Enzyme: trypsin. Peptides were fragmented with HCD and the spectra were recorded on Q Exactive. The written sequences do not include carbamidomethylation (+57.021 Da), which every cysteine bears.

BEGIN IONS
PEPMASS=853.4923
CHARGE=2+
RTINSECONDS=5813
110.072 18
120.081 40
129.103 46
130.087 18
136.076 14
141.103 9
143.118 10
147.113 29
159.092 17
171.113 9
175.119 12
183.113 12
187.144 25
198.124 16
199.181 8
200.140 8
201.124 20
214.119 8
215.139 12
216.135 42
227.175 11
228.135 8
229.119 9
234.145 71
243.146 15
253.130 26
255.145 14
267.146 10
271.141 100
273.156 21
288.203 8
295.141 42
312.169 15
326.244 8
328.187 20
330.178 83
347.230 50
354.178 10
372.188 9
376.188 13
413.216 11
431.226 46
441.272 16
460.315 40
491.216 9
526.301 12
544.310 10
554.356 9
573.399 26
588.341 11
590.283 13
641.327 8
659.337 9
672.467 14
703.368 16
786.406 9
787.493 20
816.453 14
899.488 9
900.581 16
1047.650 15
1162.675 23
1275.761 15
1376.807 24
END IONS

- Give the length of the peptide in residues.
  14 residues.

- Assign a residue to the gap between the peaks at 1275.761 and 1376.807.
  The observed gap, 101.046, agrees with the residue mass of threonine (T), 101.048.

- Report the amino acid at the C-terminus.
  Residue: lysine (K).

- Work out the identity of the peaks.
  imm(F): 120.081
y1-H2O: 129.103
y1-NH3: 130.087
y1: 147.113
int LS-H2O: 183.113
int TL-CO: 187.144
int LL-CO: 199.181
int LS: 201.124
int TL: 215.139
y2-H2O: 216.135
int LL: 227.175
int LD: 229.119
y2: 234.145
b2-H2O: 312.169
int VLL: 326.244
int IDV: 328.187
b2: 330.178
y3: 347.230
int LDF: 376.188
b3-H2O: 413.216
b3: 431.226
int IDVL: 441.272
y4: 460.315
int DFID: 491.216
b4-H2O: 526.301
b4: 544.310
y5: 573.399
b5-H2O: 641.327
b5: 659.337
y6: 672.467
y7: 787.493
y8: 900.581
y9: 1047.650
y10: 1162.675
y11: 1275.761
y12: 1376.807

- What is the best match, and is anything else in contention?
  SK[+114.0429]TLDFIDVLLLSK [near certain]

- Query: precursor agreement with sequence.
  Referenced to the computed m/z of 853.4904, the error is +2.3 ppm.

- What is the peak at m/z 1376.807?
  The peak at m/z 1376.807 is y12: the last 12 residues (TLDFIDVLLLSK), charge 1+.

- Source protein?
  Cytochrome P450 4F2 (CYP4F2, P78329), residues 293 to 306; the same sequence is also encoded elsewhere (other genes: 3).

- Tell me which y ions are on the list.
  y1, y2, y3, y4, y5, y6, y7, y8, y9, y10, y11 and y12.